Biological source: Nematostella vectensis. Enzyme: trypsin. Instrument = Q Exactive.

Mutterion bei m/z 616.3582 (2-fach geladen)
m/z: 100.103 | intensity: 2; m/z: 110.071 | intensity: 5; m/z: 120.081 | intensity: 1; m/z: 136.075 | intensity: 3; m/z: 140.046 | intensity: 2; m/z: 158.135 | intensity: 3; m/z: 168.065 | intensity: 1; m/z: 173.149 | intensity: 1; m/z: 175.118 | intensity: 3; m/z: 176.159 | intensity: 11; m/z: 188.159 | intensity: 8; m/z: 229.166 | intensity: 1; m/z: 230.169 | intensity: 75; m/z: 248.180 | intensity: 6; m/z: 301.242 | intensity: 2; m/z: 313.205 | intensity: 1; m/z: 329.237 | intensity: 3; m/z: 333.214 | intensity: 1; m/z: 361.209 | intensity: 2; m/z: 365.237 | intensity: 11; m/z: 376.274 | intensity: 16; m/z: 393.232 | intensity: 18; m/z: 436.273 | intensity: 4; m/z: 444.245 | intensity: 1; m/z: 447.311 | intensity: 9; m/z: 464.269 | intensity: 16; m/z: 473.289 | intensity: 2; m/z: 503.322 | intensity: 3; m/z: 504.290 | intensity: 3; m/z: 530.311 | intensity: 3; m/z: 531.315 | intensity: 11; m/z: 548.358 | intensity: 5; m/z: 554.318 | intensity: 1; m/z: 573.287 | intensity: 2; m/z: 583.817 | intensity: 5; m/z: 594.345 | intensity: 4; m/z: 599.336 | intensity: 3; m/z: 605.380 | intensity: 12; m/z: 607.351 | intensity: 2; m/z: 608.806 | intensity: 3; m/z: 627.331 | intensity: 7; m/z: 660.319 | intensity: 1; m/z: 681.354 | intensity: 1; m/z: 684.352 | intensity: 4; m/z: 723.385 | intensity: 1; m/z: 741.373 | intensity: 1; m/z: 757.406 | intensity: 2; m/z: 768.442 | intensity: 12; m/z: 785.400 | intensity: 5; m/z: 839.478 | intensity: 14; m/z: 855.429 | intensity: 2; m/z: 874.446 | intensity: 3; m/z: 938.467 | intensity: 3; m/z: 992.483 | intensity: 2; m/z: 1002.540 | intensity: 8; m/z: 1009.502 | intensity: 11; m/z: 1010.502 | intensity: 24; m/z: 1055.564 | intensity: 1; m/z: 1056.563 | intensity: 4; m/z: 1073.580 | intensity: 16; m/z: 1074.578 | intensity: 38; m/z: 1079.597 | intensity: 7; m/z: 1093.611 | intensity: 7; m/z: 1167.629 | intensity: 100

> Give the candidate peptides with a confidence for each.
{"[TMT6plex]-YAYGTAK[TMT6plex]": "99%"}

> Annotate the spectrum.
imm(Y) (136.08); intact tag (230.17); a1 (365.24); y1 (376.27); b1 (393.23); a2 (436.27); y2 (447.31); b2 (464.27); y3 (548.36); a3 (599.34); y4 (605.38); precursor-H2O++ (607.35); b3 (627.33); b4 (684.35); a5 (757.41); y5 (768.44); b5 (785.40); y6 (839.48)